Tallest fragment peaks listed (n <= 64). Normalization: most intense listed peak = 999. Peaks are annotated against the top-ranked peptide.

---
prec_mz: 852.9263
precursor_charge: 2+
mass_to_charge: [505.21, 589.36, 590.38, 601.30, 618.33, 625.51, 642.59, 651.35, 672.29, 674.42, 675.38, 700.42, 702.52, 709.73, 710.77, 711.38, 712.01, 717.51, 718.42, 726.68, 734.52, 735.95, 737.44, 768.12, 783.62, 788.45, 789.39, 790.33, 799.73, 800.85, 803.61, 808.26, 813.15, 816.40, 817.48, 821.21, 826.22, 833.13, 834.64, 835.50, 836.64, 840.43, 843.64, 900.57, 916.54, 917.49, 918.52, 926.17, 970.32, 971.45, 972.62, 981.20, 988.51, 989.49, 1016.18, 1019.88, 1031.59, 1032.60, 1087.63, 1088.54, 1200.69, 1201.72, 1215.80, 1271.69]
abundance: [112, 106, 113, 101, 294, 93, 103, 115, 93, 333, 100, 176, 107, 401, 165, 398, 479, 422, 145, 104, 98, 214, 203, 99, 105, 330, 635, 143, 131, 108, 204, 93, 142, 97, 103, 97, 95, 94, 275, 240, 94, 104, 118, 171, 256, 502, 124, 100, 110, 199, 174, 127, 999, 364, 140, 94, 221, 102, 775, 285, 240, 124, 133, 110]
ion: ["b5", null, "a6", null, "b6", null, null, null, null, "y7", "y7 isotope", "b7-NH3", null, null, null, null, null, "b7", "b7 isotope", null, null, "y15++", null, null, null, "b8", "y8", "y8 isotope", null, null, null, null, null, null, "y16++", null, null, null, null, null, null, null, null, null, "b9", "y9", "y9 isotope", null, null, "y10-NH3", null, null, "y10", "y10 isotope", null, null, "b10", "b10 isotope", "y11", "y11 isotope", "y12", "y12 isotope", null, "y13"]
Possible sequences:
#1 AYAQAIVAQDPNSATGK, 99%
Modified residues: none | Formula: C73H117N21O26 | Theoretical neutral mass: 1703.8479 Da | Intensity explained: 57% | Backbone bonds with an ion: 9 of 16 | Measured neutral mass: 1703.838 Da | Termini: one end was not made by the enzyme | Order not fixed by the main ion series: A3-Q4, P11-K17

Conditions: This one is from Chlamydomonas reinhardtii. Sample details: run type: fraction series; strain: UTEX 2337 (cell wall-less); material: whole cells; extract: nuclear extract (CelLytic PN kit); method: size exclusion fractionation (BioSep-SEC-s4000), Orbitrap Fusion; fraction: 34. Proteolytic enzyme: trypsin. Fragment masses are of low resolution, good to about 0.5 m/z.